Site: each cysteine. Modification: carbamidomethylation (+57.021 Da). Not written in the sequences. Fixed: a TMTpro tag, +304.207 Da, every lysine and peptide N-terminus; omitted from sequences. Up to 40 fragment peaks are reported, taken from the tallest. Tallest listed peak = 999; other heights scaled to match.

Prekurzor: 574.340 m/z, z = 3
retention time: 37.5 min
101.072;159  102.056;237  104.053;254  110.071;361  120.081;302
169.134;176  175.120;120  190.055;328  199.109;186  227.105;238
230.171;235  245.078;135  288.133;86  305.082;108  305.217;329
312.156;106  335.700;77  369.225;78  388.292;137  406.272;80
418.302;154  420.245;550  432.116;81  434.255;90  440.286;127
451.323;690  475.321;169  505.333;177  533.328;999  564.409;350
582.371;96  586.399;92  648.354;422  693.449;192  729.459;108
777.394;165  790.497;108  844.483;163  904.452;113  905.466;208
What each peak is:
- 451.323: y1 +K
- 564.409: y2 +L
- 693.449: y3 +E
- 790.497: y4 +P
- 420.245: b1 +D
- 533.328: b2 +I
- 729.459: b4 +PV
- 844.483: b5 +D
- 505.333: a2
- 312.156: internal PVD
- 102.056: immonium E
- 305.217: cleaved tag
Shortlist:
1. DIPVDSPELK [99%]
PTMs: only the fixed ones; Molecular formula: C65[13C]14H131N13[15N]4O24; Bond coverage: 8 of 9; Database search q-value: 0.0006; Precursor neutral mass: 1719.998 Da; Stretches of unproven order: P3-V4

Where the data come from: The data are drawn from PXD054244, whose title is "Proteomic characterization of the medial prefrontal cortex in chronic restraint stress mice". This one is from Mus musculus. The sample: material: medial prefrontal cortex. For digestion, trypsin was used. Data were collected on Orbitrap Fusion Lumos.